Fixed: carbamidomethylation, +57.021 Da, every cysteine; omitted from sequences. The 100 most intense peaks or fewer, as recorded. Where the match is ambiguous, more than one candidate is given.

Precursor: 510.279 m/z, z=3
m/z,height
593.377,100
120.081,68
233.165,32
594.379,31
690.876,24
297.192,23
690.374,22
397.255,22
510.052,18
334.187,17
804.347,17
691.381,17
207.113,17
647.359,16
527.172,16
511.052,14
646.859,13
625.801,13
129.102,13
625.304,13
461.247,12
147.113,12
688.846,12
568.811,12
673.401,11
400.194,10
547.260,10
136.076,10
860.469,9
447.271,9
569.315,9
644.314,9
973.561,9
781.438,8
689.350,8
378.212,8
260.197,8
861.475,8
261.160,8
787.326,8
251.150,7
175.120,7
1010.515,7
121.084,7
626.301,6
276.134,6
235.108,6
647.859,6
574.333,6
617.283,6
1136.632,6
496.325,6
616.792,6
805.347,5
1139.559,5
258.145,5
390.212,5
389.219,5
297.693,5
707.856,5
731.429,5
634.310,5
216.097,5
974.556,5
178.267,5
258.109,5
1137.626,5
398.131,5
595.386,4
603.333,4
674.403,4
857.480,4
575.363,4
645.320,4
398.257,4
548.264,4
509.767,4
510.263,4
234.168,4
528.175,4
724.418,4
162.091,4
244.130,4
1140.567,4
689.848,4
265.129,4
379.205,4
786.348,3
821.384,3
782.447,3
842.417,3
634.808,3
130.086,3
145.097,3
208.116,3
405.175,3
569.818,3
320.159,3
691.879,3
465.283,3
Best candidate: TAIQHAYGLLASQR (confidence 0.90)
PTMs: none; Monoisotopic mass: 1527.8158 Da; Bonds covered: 5 of 13; Protein match: Two pore calcium channel protein 1 (Tpcn1, Q9EQJ0); Order taken from the database: T1-G8, S12-Q13
Identified fragments: 461.25 is y4, 136.08 is imm(Y), 175.12 is y1, 574.33 is y5, 390.21 is y3, 842.42 is b8, 145.10 is a2

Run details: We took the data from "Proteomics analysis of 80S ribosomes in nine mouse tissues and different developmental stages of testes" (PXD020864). Sampled organism(s): Mus musculus. The study profiles the protein composition of 80S monosomes purified from nine adult mouse tissues to look for tissue-specific ribosome heterogeneity. It also profiles testes at 1, 2, 3 and 4 weeks after birth to follow ribosome composition during testis development. Conditions of this sample: material: kidney; time: adult; extract: 80S ribosome (monosome) proteins. Digest: trypsin. Fragmentation: HCD; instrument: Orbitrap Fusion Lumos.